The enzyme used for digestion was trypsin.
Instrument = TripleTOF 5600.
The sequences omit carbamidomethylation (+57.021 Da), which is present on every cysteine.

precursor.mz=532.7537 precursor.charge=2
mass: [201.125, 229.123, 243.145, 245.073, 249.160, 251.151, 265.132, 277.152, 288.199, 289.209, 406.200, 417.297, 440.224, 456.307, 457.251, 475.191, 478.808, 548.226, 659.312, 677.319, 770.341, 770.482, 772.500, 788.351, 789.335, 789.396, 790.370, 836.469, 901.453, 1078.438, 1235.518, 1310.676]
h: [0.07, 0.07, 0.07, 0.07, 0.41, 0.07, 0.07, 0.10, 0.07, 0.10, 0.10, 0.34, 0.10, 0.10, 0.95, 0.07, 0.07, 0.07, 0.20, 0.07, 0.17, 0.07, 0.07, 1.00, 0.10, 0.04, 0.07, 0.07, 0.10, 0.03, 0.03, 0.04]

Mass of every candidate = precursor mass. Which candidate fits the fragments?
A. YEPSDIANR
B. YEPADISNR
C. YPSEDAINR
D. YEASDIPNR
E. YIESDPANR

YIESDPANR, option E. Matching the b and y ions to the spectrum gives 1 for A, 1 for B, 1 for C, 1 for D and 6 for E.

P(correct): 0.99
Fragment matches: 457.251 y4, 659.312 y6, 788.351 y7, 901.453 y8, 277.152 b2, 406.200 b3, 440.224 y4-17, 770.341 y7-18, 249.160 a2